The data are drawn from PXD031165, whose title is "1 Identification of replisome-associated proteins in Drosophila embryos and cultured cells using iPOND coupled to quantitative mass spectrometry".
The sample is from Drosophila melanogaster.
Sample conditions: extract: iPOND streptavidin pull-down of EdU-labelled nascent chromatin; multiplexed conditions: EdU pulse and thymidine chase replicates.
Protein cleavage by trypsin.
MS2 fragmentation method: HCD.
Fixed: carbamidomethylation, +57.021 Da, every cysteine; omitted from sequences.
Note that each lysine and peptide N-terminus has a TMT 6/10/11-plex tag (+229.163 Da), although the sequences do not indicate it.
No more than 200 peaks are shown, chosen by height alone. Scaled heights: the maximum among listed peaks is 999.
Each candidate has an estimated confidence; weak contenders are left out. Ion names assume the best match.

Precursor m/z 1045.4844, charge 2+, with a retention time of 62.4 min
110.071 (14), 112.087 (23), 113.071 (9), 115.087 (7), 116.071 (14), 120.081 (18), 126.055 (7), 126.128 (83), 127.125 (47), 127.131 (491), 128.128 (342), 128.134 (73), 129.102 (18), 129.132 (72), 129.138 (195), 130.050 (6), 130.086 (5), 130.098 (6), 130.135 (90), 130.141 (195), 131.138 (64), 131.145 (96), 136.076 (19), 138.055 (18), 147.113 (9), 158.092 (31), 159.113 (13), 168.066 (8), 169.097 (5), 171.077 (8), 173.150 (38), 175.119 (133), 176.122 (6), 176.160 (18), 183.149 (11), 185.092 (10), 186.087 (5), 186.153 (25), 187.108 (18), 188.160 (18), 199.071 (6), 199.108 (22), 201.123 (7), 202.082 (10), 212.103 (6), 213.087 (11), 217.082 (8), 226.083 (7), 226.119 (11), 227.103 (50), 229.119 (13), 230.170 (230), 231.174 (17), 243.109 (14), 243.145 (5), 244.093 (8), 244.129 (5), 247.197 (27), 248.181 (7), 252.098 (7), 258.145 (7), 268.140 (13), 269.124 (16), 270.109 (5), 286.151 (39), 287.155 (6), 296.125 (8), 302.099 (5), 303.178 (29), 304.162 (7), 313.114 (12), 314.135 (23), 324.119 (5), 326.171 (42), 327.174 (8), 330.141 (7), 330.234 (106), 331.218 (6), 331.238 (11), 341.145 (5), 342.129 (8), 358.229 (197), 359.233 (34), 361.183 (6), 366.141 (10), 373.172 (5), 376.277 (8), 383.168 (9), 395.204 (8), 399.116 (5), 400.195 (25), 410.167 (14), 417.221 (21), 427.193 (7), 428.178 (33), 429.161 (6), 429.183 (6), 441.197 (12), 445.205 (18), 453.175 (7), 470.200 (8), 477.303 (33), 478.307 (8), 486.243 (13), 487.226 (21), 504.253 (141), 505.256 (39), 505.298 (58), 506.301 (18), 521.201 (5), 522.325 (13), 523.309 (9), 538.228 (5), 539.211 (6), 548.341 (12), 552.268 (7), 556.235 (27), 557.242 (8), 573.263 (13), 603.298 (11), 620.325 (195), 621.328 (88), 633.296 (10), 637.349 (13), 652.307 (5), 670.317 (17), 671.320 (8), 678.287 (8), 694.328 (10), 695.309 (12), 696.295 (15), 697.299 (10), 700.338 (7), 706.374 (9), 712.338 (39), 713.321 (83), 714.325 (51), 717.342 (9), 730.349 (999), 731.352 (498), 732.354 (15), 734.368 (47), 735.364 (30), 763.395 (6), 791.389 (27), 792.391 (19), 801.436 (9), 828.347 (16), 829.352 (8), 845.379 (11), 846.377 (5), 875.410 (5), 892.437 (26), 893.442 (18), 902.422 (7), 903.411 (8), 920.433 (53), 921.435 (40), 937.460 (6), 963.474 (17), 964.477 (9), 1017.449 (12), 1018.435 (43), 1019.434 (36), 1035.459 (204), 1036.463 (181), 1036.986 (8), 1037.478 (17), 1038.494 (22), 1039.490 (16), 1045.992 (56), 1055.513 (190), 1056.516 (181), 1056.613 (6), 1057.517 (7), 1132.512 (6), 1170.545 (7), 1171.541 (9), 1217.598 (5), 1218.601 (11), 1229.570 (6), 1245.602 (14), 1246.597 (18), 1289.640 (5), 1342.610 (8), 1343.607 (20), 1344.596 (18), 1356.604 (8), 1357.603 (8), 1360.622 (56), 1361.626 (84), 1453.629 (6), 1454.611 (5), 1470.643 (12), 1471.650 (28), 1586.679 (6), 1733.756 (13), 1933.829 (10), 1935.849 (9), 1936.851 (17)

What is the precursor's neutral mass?
Result 2088.954 Da; calc: (m/z − 1.00728) × 2.

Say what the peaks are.
imm(R-NH3) (112.087), imm(F) (120.081), reporter ion (126.128), reporter ion (127.125), reporter ion (127.131), reporter ion (128.128), reporter ion (128.134), reporter ion (129.132), reporter ion (129.138), reporter ion (130.135), reporter ion (130.141), reporter ion (131.138), reporter ion (131.145), y1-NH3 (158.092), y1 (175.119), y1 iso1 (176.122), DP-CO internal (185.092), ES-H2O internal (199.071), PE-CO internal (199.108), LD-CO internal (201.123), SN internal (202.082), DP internal (213.087), ES internal (217.082), PE internal (227.103), LD internal (229.119), cleaved tag (230.170), cleaved tag iso1 (231.174), NQ internal (243.109), y2-NH3 (286.151), y2-NH3 iso1 (287.155), PES-H2O internal (296.125), GED internal (302.099), y2 (303.178), PES internal (314.135), EDP-H2O internal (324.119), DPL internal (326.171), DPL internal iso1 (327.174), SNQ internal (330.141), a1 (330.234), a1 iso1 (331.238), EDP internal (342.129), b1 (358.229), b1 iso1 (359.233), y3-NH3 (400.195), y3 (417.221), PESN internal (428.178), DPES internal (429.161), PESN internal iso1 (429.183), DPLD internal (441.197), a2 (477.303), a2 iso1 (478.307), y4-H2O (486.243), y4-NH3 (487.226), y4 (504.253), y4 iso1 (505.256), b2 (505.298), b2 iso1 (506.301), PLDPE internal (552.268), PESNQ internal (556.235), PESNQ internal iso1 (557.242), b3-NH3 (603.298), b3 (620.325), b3 iso1 (621.328), y5 (633.296), a4 (706.374), y6-H2O (712.338), y6-NH3 (713.321), y6-NH3 iso1 (714.325), b4-NH3 (717.342), y6 (730.349), y6 iso1 (731.352), y6 iso2 (732.354), b4 (734.368), a5 (763.395), b5 (791.389), b5 iso1 (792.391), y7-NH3 (828.347), y7-NH3 iso1 (829.352), y7 (845.379), y7 iso1 (846.377), a6 (892.437), a6 iso1 (893.442), b6-H2O (902.422), b6-NH3 (903.411), b6 (920.433), b6 iso1 (921.435), b7-H2O (1017.449), b7-NH3 (1018.435), b7-NH3 iso1 (1019.434), b7 (1035.459), b7 iso1 (1036.463), y9-NH3 (1038.494), y9-NH3 iso1 (1039.490), y9 (1055.513), y9 iso1 (1056.516), y9 iso2 (1057.517), b8 (1132.512), y10 (1170.545), y10 iso1 (1171.541), a9 (1217.598), b9 (1245.602), b9 iso1 (1246.597), b10-H2O (1342.610), b10-NH3 (1343.607), y12 (1356.604), y12 iso1 (1357.603), b10 (1360.622), b10 iso1 (1361.626), y13-NH3 (1453.629), y13 (1470.643)

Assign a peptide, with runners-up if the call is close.
QFDNGEDPLDPESNQR [very strong]

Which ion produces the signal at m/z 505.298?
m/z 505.298 represents b2, namely the first 2 residues (QF), charge 1+.

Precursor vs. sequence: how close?
The error is -0.4 ppm relative to the theoretical m/z of 1045.4848.

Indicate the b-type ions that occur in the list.
b1, b2, b3, b4, b5, b6, b7, b8, b9 and b10.